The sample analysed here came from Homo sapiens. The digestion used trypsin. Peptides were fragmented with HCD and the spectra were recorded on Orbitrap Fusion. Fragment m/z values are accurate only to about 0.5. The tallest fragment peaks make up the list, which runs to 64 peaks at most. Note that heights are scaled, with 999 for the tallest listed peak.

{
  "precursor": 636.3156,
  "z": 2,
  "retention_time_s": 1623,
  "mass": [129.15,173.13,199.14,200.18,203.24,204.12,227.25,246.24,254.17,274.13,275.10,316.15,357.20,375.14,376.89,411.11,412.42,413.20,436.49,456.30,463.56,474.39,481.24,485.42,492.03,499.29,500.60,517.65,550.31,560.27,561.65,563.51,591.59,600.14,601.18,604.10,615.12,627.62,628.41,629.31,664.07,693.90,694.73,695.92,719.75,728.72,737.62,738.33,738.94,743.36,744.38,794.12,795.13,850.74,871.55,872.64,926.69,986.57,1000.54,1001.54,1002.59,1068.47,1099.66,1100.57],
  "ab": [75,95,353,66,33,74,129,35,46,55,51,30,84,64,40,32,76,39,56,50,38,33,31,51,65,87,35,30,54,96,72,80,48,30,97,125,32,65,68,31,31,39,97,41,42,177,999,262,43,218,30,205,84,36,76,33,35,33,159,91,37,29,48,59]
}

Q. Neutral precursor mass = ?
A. 1270.617 Da, i.e. (m/z − 1.00728) × 2.

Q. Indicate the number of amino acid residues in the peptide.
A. It has 12 residues.

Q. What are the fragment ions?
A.
| m/z | ion |
|---|---|
| 204.12 | y2+ |
| 412.42 | y4+ |
| 499.29 | y5+ |
| 628.41 | y6+ |
| 743.36 | y7+ |
| 871.55 | y8+ |
| 1000.54 | y9+ |
| 1099.66 | y10+ |
| 550.31 | y10++ |
| 601.18 | y11++ |
| 173.13 | b2+ |
| 1068.47 | b10+ |
| 129.15 | y1-H2O+ |
| 481.24 | y5-H2O+ |
| 254.17 | b3-H2O+ |
| 629.31 | y6+ iso1 |
| 744.38 | y7+ iso1 |
| 872.64 | y8+ iso1 |
| 1001.54 | y9+ iso1 |

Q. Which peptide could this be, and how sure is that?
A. {"ATVEKDESHAGK": 0.99}

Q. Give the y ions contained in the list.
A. y2, y4, y5, y6, y7, y8, y9, y10 and y11.